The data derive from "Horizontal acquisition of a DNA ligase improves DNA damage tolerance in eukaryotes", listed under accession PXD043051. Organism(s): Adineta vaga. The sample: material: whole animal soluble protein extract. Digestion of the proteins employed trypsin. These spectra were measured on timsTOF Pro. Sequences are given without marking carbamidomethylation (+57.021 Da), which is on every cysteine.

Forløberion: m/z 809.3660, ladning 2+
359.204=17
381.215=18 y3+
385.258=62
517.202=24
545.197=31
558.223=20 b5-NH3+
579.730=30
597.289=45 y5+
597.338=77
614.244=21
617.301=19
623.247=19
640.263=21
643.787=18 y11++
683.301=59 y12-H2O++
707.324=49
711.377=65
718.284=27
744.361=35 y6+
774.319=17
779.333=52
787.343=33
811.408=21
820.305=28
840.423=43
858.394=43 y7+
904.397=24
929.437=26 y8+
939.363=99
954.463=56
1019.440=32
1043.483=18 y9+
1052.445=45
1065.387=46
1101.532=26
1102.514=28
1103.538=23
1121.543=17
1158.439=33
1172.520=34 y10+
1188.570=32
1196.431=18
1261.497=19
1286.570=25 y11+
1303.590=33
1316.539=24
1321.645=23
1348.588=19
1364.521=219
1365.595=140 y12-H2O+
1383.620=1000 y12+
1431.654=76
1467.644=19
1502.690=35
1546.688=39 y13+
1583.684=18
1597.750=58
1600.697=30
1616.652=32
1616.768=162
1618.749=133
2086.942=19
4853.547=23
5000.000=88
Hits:
  AYPNENANFSEFSK, probability 99%
Modifications: none; Formula: C72H100N18O25; Precursor error: +4.2 ppm; Neutral mass: 1616.717 Da